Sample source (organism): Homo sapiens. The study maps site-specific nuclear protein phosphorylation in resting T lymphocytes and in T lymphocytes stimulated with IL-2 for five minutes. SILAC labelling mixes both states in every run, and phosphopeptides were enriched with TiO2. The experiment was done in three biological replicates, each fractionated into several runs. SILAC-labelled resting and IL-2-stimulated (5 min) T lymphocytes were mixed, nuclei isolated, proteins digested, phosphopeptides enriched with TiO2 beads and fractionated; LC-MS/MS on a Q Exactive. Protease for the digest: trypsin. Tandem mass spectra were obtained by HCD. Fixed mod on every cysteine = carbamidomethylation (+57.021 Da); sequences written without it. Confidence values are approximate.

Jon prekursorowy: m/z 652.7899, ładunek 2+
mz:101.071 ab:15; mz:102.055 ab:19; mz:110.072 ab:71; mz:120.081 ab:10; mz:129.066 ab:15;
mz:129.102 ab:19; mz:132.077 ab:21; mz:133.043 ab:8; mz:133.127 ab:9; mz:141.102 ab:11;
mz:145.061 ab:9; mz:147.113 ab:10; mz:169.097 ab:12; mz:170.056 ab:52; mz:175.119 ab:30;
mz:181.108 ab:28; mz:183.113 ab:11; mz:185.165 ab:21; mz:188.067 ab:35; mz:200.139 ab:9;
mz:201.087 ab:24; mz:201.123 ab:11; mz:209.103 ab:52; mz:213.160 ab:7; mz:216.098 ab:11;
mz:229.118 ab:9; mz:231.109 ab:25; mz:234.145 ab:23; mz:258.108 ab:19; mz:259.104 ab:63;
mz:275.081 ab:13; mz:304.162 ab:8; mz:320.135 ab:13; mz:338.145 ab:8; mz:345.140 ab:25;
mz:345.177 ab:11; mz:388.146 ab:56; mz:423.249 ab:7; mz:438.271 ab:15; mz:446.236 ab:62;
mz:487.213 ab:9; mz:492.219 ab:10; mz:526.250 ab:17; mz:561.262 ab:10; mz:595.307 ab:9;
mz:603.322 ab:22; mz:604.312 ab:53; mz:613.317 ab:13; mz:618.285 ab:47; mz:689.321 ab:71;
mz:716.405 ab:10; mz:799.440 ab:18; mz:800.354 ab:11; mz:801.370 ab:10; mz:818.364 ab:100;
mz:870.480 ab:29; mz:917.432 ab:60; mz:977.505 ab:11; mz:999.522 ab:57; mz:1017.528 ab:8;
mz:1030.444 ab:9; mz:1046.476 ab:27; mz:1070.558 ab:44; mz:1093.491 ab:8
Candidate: (+43.01)-SGAEVEAGDAAER
Match confidence: 0.99
Formula: C50H81N17O24
Monoisotopic mass: 1303.5640 Da
Protein: Ribonucleoprotein PTB-binding 1 (RAVER1, Q8IY67)
Species: Homo sapiens
Residues the ladder does not order: S1-G2
Ions assigned:
| m/z | ion |
|---|---|
| 101.071 | int GA-CO |
| 102.055 | imm(E) |
| 129.066 | int GA |
| 170.056 | b(2)-H2O+ |
| 175.119 | y(1)+ |
| 188.067 | b(2)+ |
| 201.087 | int AE |
| 201.123 | int EV-CO |
| 229.118 | int EV |
| 231.109 | a(3)+ |
| 258.108 | int GAE |
| 259.104 | b(3)+ |
| 304.162 | y(2)+ |
| 388.146 | b(4)+ |
| 446.236 | y(4)+ |
| 487.213 | b(5)+ |
| 561.262 | y(5)+ |
| 618.285 | y(6)+ |
| 689.321 | y(7)+ |
| 800.354 | y(8)-H2O+ |
| 818.364 | y(8)+ |
| 917.432 | y(9)+ |
| 1046.476 | y(10)+ |